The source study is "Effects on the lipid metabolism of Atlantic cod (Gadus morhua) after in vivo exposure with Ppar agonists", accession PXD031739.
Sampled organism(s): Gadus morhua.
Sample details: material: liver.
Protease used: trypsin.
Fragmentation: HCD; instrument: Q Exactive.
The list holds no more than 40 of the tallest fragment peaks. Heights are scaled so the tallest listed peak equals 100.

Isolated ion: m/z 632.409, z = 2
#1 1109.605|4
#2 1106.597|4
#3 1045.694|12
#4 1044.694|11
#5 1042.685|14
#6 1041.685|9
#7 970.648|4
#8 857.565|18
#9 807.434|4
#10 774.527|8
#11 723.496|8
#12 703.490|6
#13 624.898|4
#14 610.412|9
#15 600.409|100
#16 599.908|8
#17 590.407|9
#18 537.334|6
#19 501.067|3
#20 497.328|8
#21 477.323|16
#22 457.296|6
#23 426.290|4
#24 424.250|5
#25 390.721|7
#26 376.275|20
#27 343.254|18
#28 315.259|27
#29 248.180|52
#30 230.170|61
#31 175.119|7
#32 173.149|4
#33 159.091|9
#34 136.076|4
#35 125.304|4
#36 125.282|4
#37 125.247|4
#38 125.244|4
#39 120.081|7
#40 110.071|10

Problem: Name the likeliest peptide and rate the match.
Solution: (+229.16)-IM(+15.99)ALITK(+229.16) (0.99)

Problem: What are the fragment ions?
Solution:
| m/z | ion |
|---|---|
| 376.275 | y1 +K(+229.16) |
| 477.323 | y2 +T |
| 590.407 | y3 +I |
| 703.490 | y4 +L |
| 774.527 | y5 +A |
| 343.254 | b1 +(+229.16)-I |
| 857.565 | y6-64 |
| 426.290 | b2-64 |
| 497.328 | b3-64 |
| 610.412 | b4-64 |
| 723.496 | b5-64 |
| 315.259 | a1 |
| 600.409 | parent-64(2+) |
| 230.170 | intact tag |

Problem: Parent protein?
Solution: ST13 Hsp70 interacting protein (st13, A0A8C5F3W4), residues 381 to 387.